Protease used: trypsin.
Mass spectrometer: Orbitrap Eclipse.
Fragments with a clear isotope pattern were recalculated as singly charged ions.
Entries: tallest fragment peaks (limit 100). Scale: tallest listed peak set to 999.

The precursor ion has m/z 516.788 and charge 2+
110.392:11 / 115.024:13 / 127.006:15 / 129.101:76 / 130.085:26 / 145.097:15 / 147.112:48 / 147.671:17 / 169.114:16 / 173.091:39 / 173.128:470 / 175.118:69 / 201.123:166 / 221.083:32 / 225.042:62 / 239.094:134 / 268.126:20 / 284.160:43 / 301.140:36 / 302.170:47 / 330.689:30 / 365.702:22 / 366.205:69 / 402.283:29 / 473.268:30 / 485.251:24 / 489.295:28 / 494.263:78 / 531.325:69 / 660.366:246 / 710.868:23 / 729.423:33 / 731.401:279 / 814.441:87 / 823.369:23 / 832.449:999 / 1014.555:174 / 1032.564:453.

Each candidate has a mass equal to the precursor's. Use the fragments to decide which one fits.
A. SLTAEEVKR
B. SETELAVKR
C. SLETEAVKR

Candidate A. Ion types: b and y; matched: 11 for A, 3 for B and 5 for C.

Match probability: 99%
Peak labels: 175.12 y1 +R; 402.28 y3 +VK; 531.33 y4 +E; 660.37 y5 +E; 330.69 y5 2+; 731.40 y6 +A; 366.21 y6 2+; 832.45 y7 +T; 473.27 y8 2+ +L; 201.12 b2 +SL; 302.17 b3 +T; 814.44 y7-H2O; 284.16 b3-H2O; 173.13 a2; 1032.56 p; 145.10 internal TA-CO; 173.09 internal TA